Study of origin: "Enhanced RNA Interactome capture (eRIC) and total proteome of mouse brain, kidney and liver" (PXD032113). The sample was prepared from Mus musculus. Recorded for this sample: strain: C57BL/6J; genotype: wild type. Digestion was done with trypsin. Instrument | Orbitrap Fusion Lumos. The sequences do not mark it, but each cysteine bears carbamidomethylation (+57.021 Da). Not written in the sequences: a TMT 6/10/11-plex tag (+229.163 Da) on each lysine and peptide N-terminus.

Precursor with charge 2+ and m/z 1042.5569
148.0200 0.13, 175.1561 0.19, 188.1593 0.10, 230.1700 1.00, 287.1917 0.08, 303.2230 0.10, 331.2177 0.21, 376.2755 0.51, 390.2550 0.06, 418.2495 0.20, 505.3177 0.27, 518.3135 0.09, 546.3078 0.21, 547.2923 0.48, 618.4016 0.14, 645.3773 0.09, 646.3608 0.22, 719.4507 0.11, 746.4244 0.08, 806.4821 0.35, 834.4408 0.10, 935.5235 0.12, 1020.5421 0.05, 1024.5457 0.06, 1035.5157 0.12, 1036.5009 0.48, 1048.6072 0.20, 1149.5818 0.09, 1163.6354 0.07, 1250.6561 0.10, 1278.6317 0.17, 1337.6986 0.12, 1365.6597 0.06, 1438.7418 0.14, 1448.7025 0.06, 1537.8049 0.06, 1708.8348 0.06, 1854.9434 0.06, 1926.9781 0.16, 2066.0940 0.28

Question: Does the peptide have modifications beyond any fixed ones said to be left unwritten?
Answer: Yes. Present: deamidation on Q3.

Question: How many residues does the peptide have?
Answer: Number of residues: 15.

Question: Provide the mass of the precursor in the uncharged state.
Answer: Computed: 2083.099 Da. Method: (m/z − 1.00728) × 2.

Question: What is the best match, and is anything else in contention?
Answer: TSQ[Deamidated]VTSSDLESTLEK (0.99)

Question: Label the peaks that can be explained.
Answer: [(230.1700, "cleaved tag"), (376.2755, "y1"), (547.2923, "b3"), (1036.5009, "b8"), (806.4821, "y5"), (505.3177, "y2"), (646.3608, "b4"), (331.2177, "b1"), (1048.6072, "y7"), (418.2495, "b2"), (1278.6317, "b10"), (1438.7418, "y11"), (618.4016, "y3"), (935.5235, "y6"), (1337.6986, "y10"), (719.4507, "y4"), (303.2230, "a1"), (834.4408, "b6"), (1250.6561, "y9"), (1149.5818, "b9"), (1163.6354, "y8"), (1537.8049, "y12"), (1708.8348, "b14"), (1448.7025, "b12-H2O"), (390.2550, "a2"), (1365.6597, "b11")]

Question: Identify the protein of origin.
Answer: Leucine-rich PPR motif-containing protein, mitochondrial (Lrpprc, Q6PB66), residues 655 to 669.